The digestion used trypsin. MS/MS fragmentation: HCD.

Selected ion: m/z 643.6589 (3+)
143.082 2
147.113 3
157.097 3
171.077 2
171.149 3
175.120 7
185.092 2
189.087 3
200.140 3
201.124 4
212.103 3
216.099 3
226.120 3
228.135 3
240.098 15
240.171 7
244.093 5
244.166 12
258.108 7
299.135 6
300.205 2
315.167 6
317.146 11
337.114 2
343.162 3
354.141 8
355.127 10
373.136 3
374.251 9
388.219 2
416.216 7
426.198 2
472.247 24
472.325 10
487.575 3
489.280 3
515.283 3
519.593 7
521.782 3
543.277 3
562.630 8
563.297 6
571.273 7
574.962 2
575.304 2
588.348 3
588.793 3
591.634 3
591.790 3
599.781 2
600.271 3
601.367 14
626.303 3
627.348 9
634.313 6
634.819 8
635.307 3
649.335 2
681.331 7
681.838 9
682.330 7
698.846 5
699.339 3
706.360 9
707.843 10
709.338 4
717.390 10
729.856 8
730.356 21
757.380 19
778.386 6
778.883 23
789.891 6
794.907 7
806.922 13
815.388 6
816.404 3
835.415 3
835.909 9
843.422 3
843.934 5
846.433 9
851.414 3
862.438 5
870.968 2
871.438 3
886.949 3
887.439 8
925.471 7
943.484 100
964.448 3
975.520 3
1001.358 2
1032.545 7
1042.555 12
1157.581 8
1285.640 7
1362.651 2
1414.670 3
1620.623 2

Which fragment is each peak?
y1 at 147.113, y3 at 374.251, y4 at 489.280, y5 at 588.348, y6 at 717.390, y7 at 846.433, y8 at 943.484, y8++ at 472.247, y9 at 1042.555, y9++ at 521.782, y10 at 1157.581, y11 at 1285.640, y12 at 1414.670, y12++ at 707.843, y13++ at 757.380, b2 at 189.087, b3 at 317.146, b4 at 416.216, b5 at 515.283, y2-H2O at 200.140, y2-NH3 at 201.124, y8-H2O at 925.471, y11-H2O++ at 634.313, y12-H2O++ at 698.846, b2-H2O at 171.077, b3-H2O at 299.135, a4 at 388.219, internal SQ at 216.099, internal QV at 228.135, internal EQ-H2O at 240.098, internal QD at 244.093, internal EQ at 258.108, internal SQV at 315.167, internal QDV at 343.162, internal EQD-H2O at 355.127, internal EQD at 373.136, y11-H2O++ 13C at 634.819

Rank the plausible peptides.
TSQVVEQDVPEEVDRAK
Est. probability: 99%

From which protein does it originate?
Zinc fingers and homeoboxes protein 2 (ZHX2, Q9Y6X8), residues 15 to 31.

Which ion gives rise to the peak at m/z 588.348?
The peak at m/z 588.348 is assigned to y5, which represents the last 5 residues (VDRAK), charge 1+.

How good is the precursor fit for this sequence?
The theoretical m/z is 643.6568, which gives an error of +3.2 ppm.